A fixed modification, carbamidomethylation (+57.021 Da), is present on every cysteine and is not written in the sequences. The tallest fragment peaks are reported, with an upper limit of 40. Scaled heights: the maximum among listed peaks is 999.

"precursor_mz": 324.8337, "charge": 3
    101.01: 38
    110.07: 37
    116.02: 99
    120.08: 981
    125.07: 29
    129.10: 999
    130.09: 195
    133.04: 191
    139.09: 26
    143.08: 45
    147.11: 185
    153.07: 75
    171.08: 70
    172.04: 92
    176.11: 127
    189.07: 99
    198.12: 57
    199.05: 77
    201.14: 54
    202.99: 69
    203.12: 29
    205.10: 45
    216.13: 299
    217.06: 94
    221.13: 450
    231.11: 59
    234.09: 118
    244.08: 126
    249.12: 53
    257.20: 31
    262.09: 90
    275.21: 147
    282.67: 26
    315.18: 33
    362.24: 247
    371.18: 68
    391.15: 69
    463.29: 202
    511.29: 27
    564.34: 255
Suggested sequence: CTFTTSKK (0.99)
Mods: only the fixed ones
Theoretical neutral mass: 971.4746 Da
Precursor error: +4.8 ppm
Intensity explained: 80%
Bonds covered: 6 of 7
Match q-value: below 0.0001
From protein: Trigger factor (tig, A0AAE6M8H5)
Measured neutral mass: 971.479 Da
Identified fragments:
- 120.08: F immonium
- 129.10: y1-H2O
- 130.09: y1-NH3
- 133.04: a1
- 147.11: y1
- 198.12: int SK-H2O
- 216.13: int SK
- 221.13: int TF-CO
- 231.11: int TF-H2O
- 234.09: a2
- 244.08: b2-H2O
- 249.12: int TF
- 257.20: y2-H2O
- 262.09: b2
- 275.21: y2
- 282.67: y5(2+)
- 362.24: y3
- 391.15: b3-H2O
- 463.29: y4
- 564.34: y5

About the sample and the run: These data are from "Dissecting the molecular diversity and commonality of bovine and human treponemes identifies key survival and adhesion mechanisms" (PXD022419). Conditions of this sample: material: cell pellet. Digestion: trypsin. The instrument in this experiment was Q Exactive.